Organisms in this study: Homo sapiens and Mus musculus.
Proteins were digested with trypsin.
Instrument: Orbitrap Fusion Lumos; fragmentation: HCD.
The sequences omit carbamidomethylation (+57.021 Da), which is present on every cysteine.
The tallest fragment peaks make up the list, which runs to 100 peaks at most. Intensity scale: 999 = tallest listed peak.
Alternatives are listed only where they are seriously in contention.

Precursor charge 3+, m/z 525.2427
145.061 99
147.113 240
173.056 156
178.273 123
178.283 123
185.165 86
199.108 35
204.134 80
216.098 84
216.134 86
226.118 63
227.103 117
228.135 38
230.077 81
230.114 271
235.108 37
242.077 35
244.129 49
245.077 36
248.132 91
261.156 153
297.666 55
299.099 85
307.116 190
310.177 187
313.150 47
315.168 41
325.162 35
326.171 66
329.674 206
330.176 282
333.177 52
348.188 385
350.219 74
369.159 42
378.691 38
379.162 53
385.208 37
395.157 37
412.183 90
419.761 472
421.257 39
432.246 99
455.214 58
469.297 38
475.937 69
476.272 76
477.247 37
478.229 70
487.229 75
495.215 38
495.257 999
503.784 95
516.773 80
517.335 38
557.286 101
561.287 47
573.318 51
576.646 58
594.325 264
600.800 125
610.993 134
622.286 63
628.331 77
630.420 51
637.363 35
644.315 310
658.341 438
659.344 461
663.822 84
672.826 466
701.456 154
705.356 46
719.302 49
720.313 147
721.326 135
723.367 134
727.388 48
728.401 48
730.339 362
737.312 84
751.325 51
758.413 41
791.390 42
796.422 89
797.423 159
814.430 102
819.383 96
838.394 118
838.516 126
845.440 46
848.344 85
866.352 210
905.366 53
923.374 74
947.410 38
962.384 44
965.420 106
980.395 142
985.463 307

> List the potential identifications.
GGN(deam)GSSKFDEVFSNK (99%)

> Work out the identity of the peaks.
ion	m/z
y1	147.113
y2	261.156
y3	348.188
y4	495.257
y4 2+	248.132
y5	594.325
y5 2+	297.666
y6	723.367
y7	838.394
y8	985.463
y9 2+	557.286
y10 2+	600.800
y11 2+	644.315
y12 2+	672.826
y13 2+	730.339
y13 3+	487.229
b3	230.077
b10	980.395
y2-NH3	244.129
y3-H2O	330.176
y4-H2O	477.247
y4-NH3	478.229
y6-H2O	705.356
y12-H2O 2+	663.822
b8-NH3	719.302
b10-H2O	962.384
internal GS	145.061
internal GN(deam)	173.056
internal SK	216.134
internal FS	235.108
internal DE	245.077